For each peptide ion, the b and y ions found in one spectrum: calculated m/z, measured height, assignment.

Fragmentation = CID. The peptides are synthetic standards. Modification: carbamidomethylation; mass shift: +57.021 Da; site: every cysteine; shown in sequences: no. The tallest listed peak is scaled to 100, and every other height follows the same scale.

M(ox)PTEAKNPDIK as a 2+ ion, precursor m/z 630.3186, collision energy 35
(1000.440,100) (b9)
(260.197,70) (y2)
(508.275,36) (y9^2+)
(556.801,32) (y10^2+)
(557.266,32) (b10^2+)
(586.320,26) (y5)
(785.452,25) (y7)
(472.277,21) (y4)
(914.494,17) (y8)
(1113.525,16) (b10)
(714.414,15) (y6)
(500.724,13) (b9^2+)
(1015.542,12) (y9)
(674.318,11) (b6)
(788.361,10) (b7)
(546.223,9) (b5)
(475.186,8) (b4)
(245.095,8) (b2)
(1112.595,7) (y10)
(393.229,4) (y7^2+)
(346.143,2) (b3)
(375.224,1) (y3)
(443.210,1) (b8^2+)
(885.413,1) (b8)
(337.663,1) (b6^2+)
(394.684,1) (b7^2+)

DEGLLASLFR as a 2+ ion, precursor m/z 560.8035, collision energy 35
(706.425,100) (y6)
(593.341,87) (y5)
(522.303,50) (y4)
(528.266,38) (b5)
(415.182,28) (b4)
(876.530,25) (y8)
(599.304,22) (b6)
(322.187,18) (y2)
(302.098,16) (b3)
(435.271,14) (y3)
(503.290,13) (y9^2+)
(245.077,9) (b2)
(686.336,7) (b7)
(799.420,7) (b8)
(946.488,6) (b9)
(819.509,5) (y7)
(175.119,3) (y1)
(438.769,1) (y8^2+)
(410.258,1) (y7^2+)
(1005.573,1) (y9)
(297.174,1) (y5^2+)

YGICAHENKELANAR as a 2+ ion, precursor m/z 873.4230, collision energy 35
(1181.602,100) (y10)
(1044.543,92) (y9)
(915.501,85) (y8)
(706.839,74) (y12^2+)
(544.320,52) (y5)
(673.363,46) (y6)
(1252.639,43) (y11)
(831.345,40) (b7)
(702.303,40) (b6)
(763.381,28) (y13^2+)
(801.458,28) (y7)
(791.891,27) (y14^2+)
(1073.483,19) (b9)
(945.388,17) (b8)
(431.236,17) (y4)
(626.823,15) (y11^2+)
(1315.610,15) (b11)
(591.305,13) (y10^2+)
(1571.727,10) (b14)
(360.199,10) (y3)
(1386.647,9) (b12)
(1202.526,8) (b10)
(1412.670,8) (y12)
(537.245,7) (b9^2+)
(1500.690,6) (b13)
(786.367,5) (b14^2+)
(565.244,5) (b5)
(494.207,3) (b4)
(750.849,3) (b13^2+)
(334.176,3) (b3)
(658.309,3) (b11^2+)
(473.198,1) (b8^2+)
(458.254,1) (y8^2+)
(401.233,1) (y7^2+)
(246.156,1) (y2)
(522.775,1) (y9^2+)
(1582.775,1) (y14)
(416.176,1) (b7^2+)

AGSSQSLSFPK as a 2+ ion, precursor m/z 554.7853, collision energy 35
(678.382,100) (y6)
(244.166,76) (y2)
(391.234,70) (y3)
(490.756,63) (y9^2+)
(478.266,62) (y4)
(806.441,45) (y7)
(865.405,35) (b9)
(591.350,31) (y5)
(447.240,29) (y8^2+)
(893.473,23) (y8)
(519.267,17) (y10^2+)
(431.188,17) (b5)
(718.337,16) (b8)
(631.305,15) (b7)
(980.505,15) (y9)
(518.221,10) (b6)
(216.098,10) (b3)
(303.130,8) (b4)
(962.458,7) (b10)
(403.724,7) (y7^2+)
(1037.526,1) (y10)
(296.179,1) (y5^2+)
(339.695,1) (y6^2+)

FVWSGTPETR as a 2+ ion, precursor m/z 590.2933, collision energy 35
(467.225,100) (y8^2+)
(933.442,94) (y8)
(660.331,63) (y6)
(502.262,49) (y4)
(747.363,40) (y7)
(520.255,32) (b4)
(247.144,24) (b2)
(678.325,22) (b6)
(603.310,19) (y5)
(433.223,16) (b3)
(577.277,7) (b5)
(276.167,5) (y2)
(904.420,3) (b8)
(516.759,2) (y9^2+)
(175.119,1) (y1)
(405.209,1) (y3)
(1005.468,1) (b9)
(374.185,1) (y7^2+)
(1032.511,1) (y9)
(775.377,1) (b7)
(302.158,1) (y5^2+)